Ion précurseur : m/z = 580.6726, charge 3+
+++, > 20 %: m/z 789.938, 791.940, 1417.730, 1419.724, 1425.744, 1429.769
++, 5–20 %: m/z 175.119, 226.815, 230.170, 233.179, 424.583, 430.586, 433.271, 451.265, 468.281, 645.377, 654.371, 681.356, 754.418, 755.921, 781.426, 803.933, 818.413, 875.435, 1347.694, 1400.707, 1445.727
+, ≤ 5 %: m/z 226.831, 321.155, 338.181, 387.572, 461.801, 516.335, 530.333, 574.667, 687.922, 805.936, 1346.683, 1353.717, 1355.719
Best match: [TMTpro]-QK[TMTpro]GHTELYR
Assignment confidence: almost certain
Chemical formula: C65[13C]14H128N18[15N]4O21; Precursor mass error: -0.9 ppm; Matched intensity: 18%; Cleavages seen: 7 of 8; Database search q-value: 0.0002; Precursor neutral mass: 1738.996 Da; Order not fixed by the main ion series: T5-E6
Annotation: y1 at 175.12, y3 at 451.27, b6^2 at 645.38, y7 at 875.44, b1 at 433.27, y8^2 at 654.37, y5 at 681.36, y6 at 818.41, p-H2O^3 at 574.67, b4^2 at 530.33, y2-NH3 at 321.16, b3^2 at 461.80, y2 at 338.18

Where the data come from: The sample was digested using trypsin. Which instrument? Orbitrap Fusion Lumos.